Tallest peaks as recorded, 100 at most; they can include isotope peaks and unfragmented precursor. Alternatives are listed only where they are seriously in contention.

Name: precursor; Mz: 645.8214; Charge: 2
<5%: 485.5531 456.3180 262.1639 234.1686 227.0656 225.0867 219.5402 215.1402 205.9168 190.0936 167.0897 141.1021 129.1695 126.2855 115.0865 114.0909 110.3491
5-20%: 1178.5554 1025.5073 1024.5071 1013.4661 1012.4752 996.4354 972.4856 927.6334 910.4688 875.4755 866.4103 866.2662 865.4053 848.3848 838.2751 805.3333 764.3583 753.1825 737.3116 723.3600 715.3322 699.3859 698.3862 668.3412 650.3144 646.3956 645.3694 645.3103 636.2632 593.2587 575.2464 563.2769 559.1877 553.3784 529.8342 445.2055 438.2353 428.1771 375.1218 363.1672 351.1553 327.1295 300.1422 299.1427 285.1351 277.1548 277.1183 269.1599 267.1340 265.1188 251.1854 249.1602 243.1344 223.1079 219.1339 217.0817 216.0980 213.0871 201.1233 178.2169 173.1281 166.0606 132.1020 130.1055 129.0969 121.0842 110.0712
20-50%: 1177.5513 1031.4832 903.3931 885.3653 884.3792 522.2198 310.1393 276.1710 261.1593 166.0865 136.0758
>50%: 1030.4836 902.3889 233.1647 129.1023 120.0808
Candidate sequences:
- IFKPPDPDNTF, probability 99%
Formula: C61H87N13O18; Monoisotopic mass: 1289.6292 Da; Mass error: -0.7 ppm; Bonds covered: 8 of 10; Species: Homo sapiens; Stretches of unproven order: P5-D6, P7-D8
Assignments: 120.0808 immonium F, 121.0842 immonium F M+1, 166.0865 y1, 167.0897 y1 M+1, 213.0871 internal PD, 216.0980 internal NT, 233.1647 a2, 234.1686 a2 M+1, 261.1593 b2, 262.1639 b2 M+1, 267.1340 y2, 276.1710 internal FK, 310.1393 internal PPD, 327.1295 internal PDN, 363.1672 y3-H2O, 428.1771 internal PDNT, 438.2353 internal KPPD, 522.2198 internal PPDPD, 563.2769 b10^2, 575.2464 y5-H2O, 593.2587 y5, 636.2632 internal PPDPDN, 698.3862 b6, 699.3859 b6 M+1, 805.3333 y7, 884.3792 y8-H2O, 885.3653 y8-NH3, 902.3889 y8, 903.3931 y8 M+1, 910.4688 b8, 1012.4752 y9-H2O, 1013.4661 y9-NH3, 1024.5071 b9, 1025.5073 b9 M+1, 1030.4836 y9, 1031.4832 y9 M+1, 1177.5513 y10, 1178.5554 y10 M+1

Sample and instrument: The analysed material came from Homo sapiens. Experimental condition: extract: HLA-I bound peptides (immunoprecipitation). The peptides went into the measurement without being digested by a protease. Acquisition details: instrument Orbitrap Fusion Lumos, fragmentation HCD.